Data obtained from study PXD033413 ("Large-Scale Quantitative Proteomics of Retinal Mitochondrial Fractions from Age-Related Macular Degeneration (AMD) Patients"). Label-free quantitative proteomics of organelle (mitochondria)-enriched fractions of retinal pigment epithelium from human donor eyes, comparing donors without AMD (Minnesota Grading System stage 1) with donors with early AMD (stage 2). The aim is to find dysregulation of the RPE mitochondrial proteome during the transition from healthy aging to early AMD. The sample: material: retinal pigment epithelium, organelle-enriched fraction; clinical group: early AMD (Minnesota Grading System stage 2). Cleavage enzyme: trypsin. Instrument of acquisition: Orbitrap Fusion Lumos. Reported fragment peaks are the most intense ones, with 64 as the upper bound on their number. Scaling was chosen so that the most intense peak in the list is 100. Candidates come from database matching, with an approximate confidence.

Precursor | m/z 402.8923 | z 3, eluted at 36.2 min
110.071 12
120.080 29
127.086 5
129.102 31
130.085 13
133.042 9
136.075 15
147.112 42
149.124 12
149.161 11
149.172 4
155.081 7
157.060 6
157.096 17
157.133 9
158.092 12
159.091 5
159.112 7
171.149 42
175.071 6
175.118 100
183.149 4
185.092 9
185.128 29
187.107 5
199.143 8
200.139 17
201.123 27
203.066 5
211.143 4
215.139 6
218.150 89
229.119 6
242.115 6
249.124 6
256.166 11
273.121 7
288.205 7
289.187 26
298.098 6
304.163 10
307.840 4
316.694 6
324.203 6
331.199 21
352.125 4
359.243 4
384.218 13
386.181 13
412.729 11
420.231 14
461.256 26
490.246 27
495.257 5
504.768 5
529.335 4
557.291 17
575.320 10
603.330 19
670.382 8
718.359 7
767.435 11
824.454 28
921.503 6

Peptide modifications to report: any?
Affirmative: carbamidomethylation on C9.

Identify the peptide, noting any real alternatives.
1) VVSPGPLHC(+57.02)LK 99%

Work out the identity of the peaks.
110.071 (imm(H)), 129.102 (y1-H2O), 130.085 (y1-NH3), 147.112 (y1), 171.149 (a2), 199.143 (b2), 242.115 (internal-SPG), 307.840 (y8(3+)), 384.218 (y6(2+)), 412.729 (y7(2+)), 420.231 (y3), 461.256 (y8(2+)), 504.768 (y9(2+)), 557.291 (y4), 670.382 (y5), 767.435 (y6), 824.454 (y7), 921.503 (y8)